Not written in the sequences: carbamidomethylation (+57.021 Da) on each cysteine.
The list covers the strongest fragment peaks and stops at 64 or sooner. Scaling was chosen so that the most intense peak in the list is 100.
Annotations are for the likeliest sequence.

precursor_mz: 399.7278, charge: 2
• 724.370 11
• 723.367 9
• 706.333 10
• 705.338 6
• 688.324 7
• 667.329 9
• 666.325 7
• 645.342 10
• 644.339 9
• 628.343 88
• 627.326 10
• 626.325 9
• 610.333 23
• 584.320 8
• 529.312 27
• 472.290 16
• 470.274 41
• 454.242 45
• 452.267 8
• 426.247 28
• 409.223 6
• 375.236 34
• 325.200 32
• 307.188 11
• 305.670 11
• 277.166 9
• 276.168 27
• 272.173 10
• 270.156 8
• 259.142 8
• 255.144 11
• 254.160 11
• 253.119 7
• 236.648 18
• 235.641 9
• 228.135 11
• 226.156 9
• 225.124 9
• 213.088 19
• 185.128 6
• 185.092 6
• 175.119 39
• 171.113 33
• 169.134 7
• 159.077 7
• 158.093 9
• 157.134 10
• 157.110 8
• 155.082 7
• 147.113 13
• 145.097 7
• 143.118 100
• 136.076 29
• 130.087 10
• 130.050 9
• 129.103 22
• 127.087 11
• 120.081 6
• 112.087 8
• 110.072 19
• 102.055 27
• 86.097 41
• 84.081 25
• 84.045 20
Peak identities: 175.119 = y1, 272.173 = y2, 470.274 = y4, 235.641 = y4²⁺, 628.343 = y6, 171.113 = b2, 228.135 = b3, 157.110 = y1-H2O, 158.093 = y1-NH3, 255.144 = y2-NH3, 452.267 = y4-H2O, 610.333 = y6-H2O, 305.670 = y6-H2O²⁺, 143.118 = a2, 112.087 = imm. R-NH3
Putative peptide: AVGTPTPR
Chance of being right: 99%
Mods: none; Elemental formula: C34H59N11O11; Theoretical neutral mass: 797.4396 Da; Share of listed intensity explained: 36%; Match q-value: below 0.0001; Source protein: KETTIN (Bmkettin, Q8T103); Residues: 514-521; Taxon: Bombyx mori; Neutral mass: 797.441 Da
Probable co-eluting peptide: RPAEPDGPVTR (3+), giving 254.160 = b2, 276.168 = y2, 325.200 = b3, 375.236 = y3, 454.242 = b4, 472.290 = y4, 529.312 = y5, 644.339 = y6, 666.325 = b6

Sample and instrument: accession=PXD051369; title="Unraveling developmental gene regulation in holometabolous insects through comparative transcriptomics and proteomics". This sample is of Bombyx mori origin. Sample conditions: material: whole animal; time: pupa, day 3 post-pupation; stage: pupa. Digest: trypsin. Recorded with HCD fragmentation (instrument: Orbitrap Exploris 480).